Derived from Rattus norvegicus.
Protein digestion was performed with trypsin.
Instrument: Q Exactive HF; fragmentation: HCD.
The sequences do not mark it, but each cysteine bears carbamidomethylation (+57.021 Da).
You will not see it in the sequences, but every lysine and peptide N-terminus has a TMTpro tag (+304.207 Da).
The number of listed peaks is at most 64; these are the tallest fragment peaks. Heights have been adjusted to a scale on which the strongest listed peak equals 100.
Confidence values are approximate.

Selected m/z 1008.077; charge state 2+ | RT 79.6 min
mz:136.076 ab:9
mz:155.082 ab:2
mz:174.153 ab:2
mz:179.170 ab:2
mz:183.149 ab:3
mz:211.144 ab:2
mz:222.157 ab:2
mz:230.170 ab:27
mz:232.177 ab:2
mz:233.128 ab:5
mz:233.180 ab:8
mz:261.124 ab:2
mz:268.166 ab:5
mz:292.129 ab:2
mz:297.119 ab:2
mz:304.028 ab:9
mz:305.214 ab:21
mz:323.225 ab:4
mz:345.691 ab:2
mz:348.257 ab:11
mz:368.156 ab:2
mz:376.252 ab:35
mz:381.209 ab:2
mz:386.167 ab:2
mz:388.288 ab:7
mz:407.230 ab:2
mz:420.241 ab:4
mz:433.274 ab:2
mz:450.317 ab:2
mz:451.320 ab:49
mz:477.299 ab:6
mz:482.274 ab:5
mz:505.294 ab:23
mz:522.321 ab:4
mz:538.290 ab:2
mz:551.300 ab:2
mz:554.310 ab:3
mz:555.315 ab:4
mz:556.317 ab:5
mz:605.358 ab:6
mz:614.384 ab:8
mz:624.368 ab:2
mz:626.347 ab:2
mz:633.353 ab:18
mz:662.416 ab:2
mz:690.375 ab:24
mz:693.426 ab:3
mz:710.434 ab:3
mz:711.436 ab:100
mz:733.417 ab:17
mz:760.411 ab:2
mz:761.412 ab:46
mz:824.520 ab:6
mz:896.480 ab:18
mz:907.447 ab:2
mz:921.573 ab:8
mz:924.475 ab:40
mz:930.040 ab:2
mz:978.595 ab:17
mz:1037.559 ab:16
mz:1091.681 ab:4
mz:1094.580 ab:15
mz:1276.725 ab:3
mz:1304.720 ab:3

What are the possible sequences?
AEQGAYLGPLPYK
Confidence: 0.99
Runners-up: none found

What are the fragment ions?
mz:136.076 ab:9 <Y immonium>
mz:155.082 ab:2 <internal GP>
mz:174.153 ab:2 <none>
mz:179.170 ab:2 <none>
mz:183.149 ab:3 <internal PL-CO>
mz:211.144 ab:2 <internal PL>
mz:222.157 ab:2 <none>
mz:230.170 ab:27 <none>
mz:232.177 ab:2 <none>
mz:233.128 ab:5 <internal PY-CO>
mz:233.180 ab:8 <none>
mz:261.124 ab:2 <internal PY>
mz:268.166 ab:5 <internal LGP>
mz:292.129 ab:2 <internal GAY>
mz:297.119 ab:2 <none>
mz:304.028 ab:9 <none>
mz:305.214 ab:21 <intact tag>
mz:323.225 ab:4 <none>
mz:345.691 ab:2 <none>
mz:348.257 ab:11 <a1>
mz:368.156 ab:2 <none>
mz:376.252 ab:35 <b1>
mz:381.209 ab:2 <none>
mz:386.167 ab:2 <internal EQGA>
mz:388.288 ab:7 <none>
mz:407.230 ab:2 <none>
mz:420.241 ab:4 <none>
mz:433.274 ab:2 <none>
mz:450.317 ab:2 <none>
mz:451.320 ab:49 <y1>
mz:477.299 ab:6 <a2>
mz:482.274 ab:5 <none>
mz:505.294 ab:23 <b2>
mz:522.321 ab:4 <none>
mz:538.290 ab:2 <none>
mz:551.300 ab:2 <none>
mz:554.310 ab:3 <none>
mz:555.315 ab:4 <none>
mz:556.317 ab:5 <none>
mz:605.358 ab:6 <a3>
mz:614.384 ab:8 <y2>
mz:624.368 ab:2 <none>
mz:626.347 ab:2 <none>
mz:633.353 ab:18 <b3>
mz:662.416 ab:2 <none>
mz:690.375 ab:24 <b4>
mz:693.426 ab:3 <y3-H2O>
mz:710.434 ab:3 <none>
mz:711.436 ab:100 <y3>
mz:733.417 ab:17 <a5>
mz:760.411 ab:2 <none>
mz:761.412 ab:46 <b5>
mz:824.520 ab:6 <y4>
mz:896.480 ab:18 <a6>
mz:907.447 ab:2 <b6-NH3>
mz:921.573 ab:8 <y5>
mz:924.475 ab:40 <b6>
mz:930.040 ab:2 <none>
mz:978.595 ab:17 <y6>
mz:1037.559 ab:16 <b7>
mz:1091.681 ab:4 <y7>
mz:1094.580 ab:15 <b8>
mz:1276.725 ab:3 <a10>
mz:1304.720 ab:3 <b10>

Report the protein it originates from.
Alpha-1-macroglobulin (A1m, Q63041), residues 625 to 637 (other genes whose proteins hold it: 1).

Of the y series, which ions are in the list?
y1, y2, y3, y4, y5, y6 and y7.